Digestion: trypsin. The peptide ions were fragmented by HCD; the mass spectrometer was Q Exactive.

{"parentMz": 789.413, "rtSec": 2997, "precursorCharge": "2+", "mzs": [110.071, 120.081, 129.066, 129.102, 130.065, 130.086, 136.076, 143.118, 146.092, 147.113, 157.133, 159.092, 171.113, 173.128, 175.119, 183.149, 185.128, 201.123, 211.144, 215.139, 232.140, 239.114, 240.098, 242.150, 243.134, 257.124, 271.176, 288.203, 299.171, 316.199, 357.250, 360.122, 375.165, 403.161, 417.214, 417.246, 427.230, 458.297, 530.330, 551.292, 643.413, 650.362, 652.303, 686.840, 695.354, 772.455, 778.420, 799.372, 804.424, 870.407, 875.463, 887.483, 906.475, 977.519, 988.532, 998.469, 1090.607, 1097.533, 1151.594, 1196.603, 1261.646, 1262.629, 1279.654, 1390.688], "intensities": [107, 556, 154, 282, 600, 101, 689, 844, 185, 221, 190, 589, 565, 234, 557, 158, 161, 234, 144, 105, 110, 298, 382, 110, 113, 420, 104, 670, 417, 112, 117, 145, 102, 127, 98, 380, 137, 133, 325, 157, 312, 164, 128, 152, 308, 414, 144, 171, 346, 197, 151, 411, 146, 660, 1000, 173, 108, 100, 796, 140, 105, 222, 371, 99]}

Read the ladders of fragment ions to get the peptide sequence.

Precursor neutral mass is 1576.811 Da (m/z 789.413, charge state 2+).

y ladder as read from the C-terminus, with water plus a proton (19.018) as the base:
y1 175.119: +156.101 = R
y2 288.203: +113.084 = L/I
y3 417.246: +129.043 = E
y4 530.330: +113.084 = L/I
y5 643.413: +113.083 = L/I
y6 772.455: +129.042 = E
y7 887.483: +115.028 = D
y8 988.532: +101.049 = T
y9 1151.594: +163.062 = Y
y10 1279.654: +128.060 = Q
From the last y ion up to MH+: 298.16 = an unassigned stretch

Here is the b series, read from the N-terminus and starting from a proton (1.007):
b2 171.113: +170.106 = possibly A + V, or G + L/I
b3 299.171: +128.058 = Q
b4 427.230: +128.059 = Q

Putting the steps together: [170.106]QQYTDELLELR. This is not a full sequence. Any L could be I.

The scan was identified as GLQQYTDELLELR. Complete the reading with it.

170.106 Da is GL, whose residues add up to 170.106.
Its calculated mass is 1576.810 Da, and the precursor gives 1576.811.

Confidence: very high
Assignments: imm Y = 136.08; a(2) = 143.12; b(2) = 171.11; y(1) = 175.12; int. EL-CO = 215.14; int. LQ = 242.15; int. EL = 243.13; int. QQ = 257.12; a(3) = 271.18; y(2) = 288.20; b(3) = 299.17; y(3) = 417.25; b(4) = 427.23; y(4) = 530.33; y(5) = 643.41; y(11)-H2O++ = 695.35; y(6) = 772.46; y(7) = 887.48; y(8) = 988.53; y(9) = 1151.59; y(10)-H2O = 1261.65; y(10)-NH3 = 1262.63; y(10) = 1279.65; y(11)-NH3 = 1390.69